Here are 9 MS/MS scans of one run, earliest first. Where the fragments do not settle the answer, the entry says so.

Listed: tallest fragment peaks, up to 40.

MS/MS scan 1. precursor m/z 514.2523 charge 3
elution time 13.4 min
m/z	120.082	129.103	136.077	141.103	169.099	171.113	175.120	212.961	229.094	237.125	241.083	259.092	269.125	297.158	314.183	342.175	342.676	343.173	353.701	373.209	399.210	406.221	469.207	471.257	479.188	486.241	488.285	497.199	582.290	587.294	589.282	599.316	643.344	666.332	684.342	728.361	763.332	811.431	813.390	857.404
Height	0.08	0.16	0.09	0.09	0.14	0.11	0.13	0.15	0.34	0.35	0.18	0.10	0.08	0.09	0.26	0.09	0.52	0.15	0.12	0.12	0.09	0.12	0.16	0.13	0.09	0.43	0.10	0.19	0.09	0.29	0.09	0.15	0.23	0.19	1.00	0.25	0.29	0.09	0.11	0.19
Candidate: KNDLQEEPTSSHR
P(correct): 99%
Close rivals: none close
Modified residues: none; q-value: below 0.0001
Explained peaks: y1 at 175.120; y3 at 399.210; y4 at 486.241; y5 at 587.294; y6 at 684.342; y6 2+ at 342.676; y7 at 813.390; b4 at 471.257; b5 at 599.316; b6 at 728.361; b7 at 857.404; y6-H2O at 666.332; b5-NH3 at 582.290; int EE-H2O at 241.083; int EE at 259.092

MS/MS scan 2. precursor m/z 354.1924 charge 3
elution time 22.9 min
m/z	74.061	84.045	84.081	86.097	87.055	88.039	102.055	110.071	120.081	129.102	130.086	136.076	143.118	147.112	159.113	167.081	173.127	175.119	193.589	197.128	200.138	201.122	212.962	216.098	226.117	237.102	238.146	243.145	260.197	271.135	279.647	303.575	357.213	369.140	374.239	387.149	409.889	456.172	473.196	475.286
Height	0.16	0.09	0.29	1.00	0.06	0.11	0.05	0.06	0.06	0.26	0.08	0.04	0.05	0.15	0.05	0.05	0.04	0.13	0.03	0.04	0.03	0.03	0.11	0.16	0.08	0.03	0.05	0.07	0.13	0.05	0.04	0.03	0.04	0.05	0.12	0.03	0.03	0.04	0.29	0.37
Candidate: NKDDITNLK
P(correct): 99%
Close rivals: none close
Modified residues: none; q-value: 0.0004
Explained peaks: y1 at 147.112; y1 2+ at 74.061; y2 at 260.197; y3 at 374.239; y4 at 475.286; y4 2+ at 238.146; b2 at 243.145; b4 at 473.196; b4 2+ at 237.102; y1-H2O at 129.102; y1-NH3 at 130.086; y3-NH3 at 357.213; b2-NH3 at 226.117; b4-NH3 at 456.172; a1 at 87.055; int TN at 216.098; Imm-K-NH3 at 84.081; Imm-L/I at 86.097; Imm-D at 88.039

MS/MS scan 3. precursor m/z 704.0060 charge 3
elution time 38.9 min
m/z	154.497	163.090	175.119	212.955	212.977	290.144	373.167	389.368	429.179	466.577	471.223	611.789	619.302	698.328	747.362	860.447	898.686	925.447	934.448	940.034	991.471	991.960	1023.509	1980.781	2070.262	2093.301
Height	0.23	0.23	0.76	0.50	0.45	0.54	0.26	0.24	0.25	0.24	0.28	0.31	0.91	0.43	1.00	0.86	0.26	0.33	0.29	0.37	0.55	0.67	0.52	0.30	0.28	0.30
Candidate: KDESQGGKEQYLQSIEDR
P(correct): 90%
Close rivals: none close
Modified residues: none; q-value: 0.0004
Explained peaks: y1 at 175.119; y2 at 290.144; y5 at 619.302; y6 at 747.362; y7 at 860.447; y8 at 1023.509; y17 2+ at 991.471; b3 at 373.167; b9-H2O 2+ at 471.223; p-NH3 3+ at 698.328

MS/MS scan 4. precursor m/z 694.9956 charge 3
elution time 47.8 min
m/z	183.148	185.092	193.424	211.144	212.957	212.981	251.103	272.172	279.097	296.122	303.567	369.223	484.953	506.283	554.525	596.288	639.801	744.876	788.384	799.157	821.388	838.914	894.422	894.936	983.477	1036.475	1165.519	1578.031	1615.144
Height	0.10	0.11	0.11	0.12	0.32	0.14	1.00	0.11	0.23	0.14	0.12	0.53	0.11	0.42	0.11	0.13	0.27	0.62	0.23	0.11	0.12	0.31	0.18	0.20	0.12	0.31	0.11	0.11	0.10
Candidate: DYQTSPLLESQAEDHPPR
P(correct): 99%
Close rivals: none close
Modified residues: none; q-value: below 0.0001
Explained peaks: y2 at 272.172; y3 at 369.223; y4 at 506.283; y7 at 821.388; y9 at 1036.475; y10 at 1165.519; y11 2+ at 639.801; y13 2+ at 744.876; y14 2+ at 788.384; y15 2+ at 838.914; b2 at 279.097; y16-NH3 2+ at 894.422; a2 at 251.103; int PL-CO at 183.148; int SP at 185.092; int PL at 211.144

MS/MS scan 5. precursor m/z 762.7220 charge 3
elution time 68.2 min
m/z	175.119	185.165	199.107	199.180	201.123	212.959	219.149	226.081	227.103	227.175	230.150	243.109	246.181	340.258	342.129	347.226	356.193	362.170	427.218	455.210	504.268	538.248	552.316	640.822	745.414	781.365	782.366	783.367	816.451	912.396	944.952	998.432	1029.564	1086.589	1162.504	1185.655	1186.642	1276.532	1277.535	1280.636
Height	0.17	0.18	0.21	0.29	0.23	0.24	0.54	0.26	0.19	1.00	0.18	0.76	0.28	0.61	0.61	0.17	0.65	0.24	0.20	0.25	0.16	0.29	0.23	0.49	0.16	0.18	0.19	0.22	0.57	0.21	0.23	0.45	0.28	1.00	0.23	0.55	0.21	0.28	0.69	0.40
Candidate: NQLPVPEDIPENTETVYTKV
P(correct): 90%
Close rivals: none close
Modified residues: none; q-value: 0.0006
Explained peaks: y2 at 246.181; y3 at 347.226; y11 at 1280.636; y11 2+ at 640.822; b2 at 243.109; b3 at 356.193; b5 at 552.316; b2-NH3 at 226.081; int PED at 342.129; int PEDI at 455.210; int PVPED at 538.248

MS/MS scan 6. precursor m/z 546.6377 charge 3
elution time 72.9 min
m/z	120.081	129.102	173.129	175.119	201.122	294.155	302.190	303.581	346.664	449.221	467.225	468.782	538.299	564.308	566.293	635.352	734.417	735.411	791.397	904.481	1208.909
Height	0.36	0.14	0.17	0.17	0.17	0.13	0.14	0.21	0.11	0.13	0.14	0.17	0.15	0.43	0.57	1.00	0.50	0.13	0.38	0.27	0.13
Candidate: VTEHVPQIVAFIER
P(correct): 99%
Close rivals: none close
Modified residues: none; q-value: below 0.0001
Explained peaks: y1 at 175.119; y4 at 564.308; y5 at 635.352; y6 at 734.417; b2 at 201.122; b4 at 467.225; b5 at 566.293; b7 at 791.397; b8 at 904.481; b4-H2O at 449.221; a2 at 173.129; a5 at 538.299; Imm-F at 120.081

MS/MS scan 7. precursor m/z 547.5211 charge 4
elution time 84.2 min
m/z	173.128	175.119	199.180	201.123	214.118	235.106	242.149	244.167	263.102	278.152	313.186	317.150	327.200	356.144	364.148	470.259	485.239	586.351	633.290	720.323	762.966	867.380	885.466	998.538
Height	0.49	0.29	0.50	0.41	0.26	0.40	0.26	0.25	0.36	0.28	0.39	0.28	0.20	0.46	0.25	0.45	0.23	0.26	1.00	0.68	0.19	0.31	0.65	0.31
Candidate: ILENIQVFDFTFSPEEMK
P(correct): 90%
Close rivals: none close
Modified residues: none; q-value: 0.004
Explained peaks: y2 at 278.152; y5 at 633.290; y5 2+ at 317.150; y6 at 720.323; y7 at 867.380; b4 at 470.259; a2 at 199.180; int PEE at 356.144; int DFT at 364.148

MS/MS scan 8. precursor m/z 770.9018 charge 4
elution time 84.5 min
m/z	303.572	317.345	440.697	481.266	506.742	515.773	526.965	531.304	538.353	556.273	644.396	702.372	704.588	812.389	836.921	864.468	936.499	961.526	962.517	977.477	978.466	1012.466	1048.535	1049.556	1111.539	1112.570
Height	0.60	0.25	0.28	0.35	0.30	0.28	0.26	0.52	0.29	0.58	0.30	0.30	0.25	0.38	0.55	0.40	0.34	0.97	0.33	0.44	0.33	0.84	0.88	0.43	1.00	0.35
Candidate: SVHPYEVAEVIALPVEQGNSPYLQWVR
P(correct): 60%
Close rivals: none close
Explained peaks: y6 at 864.468; y7 at 961.526; y7 2+ at 481.266; y14 2+ at 836.921; b7 at 812.389; b9 at 1012.466; b9 2+ at 506.742; b10 at 1111.539; b10 2+ at 556.273; y8-H2O 2+ at 515.773

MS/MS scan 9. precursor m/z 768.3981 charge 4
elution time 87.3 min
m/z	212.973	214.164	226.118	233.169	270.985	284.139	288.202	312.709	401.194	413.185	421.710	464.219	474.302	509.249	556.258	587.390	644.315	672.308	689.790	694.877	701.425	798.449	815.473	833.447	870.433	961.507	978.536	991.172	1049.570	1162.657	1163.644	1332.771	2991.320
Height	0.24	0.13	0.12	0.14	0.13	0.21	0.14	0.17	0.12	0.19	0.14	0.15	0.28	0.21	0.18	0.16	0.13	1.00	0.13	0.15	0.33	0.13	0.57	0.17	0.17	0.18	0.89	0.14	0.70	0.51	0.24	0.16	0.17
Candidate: ASHAAAYPWEGLNALDAAVLAYNNLSVLR
P(correct): 90%
Close rivals: none close
Modified residues: none; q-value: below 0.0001
Explained peaks: y2 at 288.202; y4 at 474.302; y5 at 587.390; y6 at 701.425; y7 at 815.473; y8 at 978.536; y9 at 1049.570; y10 at 1162.657; y12 at 1332.771; b6 at 509.249; b7 at 672.308; y7-NH3 at 798.449; y8-NH3 at 961.507; a7 at 644.315; int PW at 284.139

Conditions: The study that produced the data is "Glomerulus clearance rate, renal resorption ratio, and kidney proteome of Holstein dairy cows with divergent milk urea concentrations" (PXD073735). Species: Bos taurus. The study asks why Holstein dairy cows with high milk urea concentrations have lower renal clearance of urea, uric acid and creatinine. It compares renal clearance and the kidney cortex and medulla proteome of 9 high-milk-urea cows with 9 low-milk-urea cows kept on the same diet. Sample conditions: strain: German Holstein; material: kidney cortex and medulla; medium: total mixed ration, 15% crude protein. The proteins were cleaved with trypsin. Instrument = Q Exactive HF.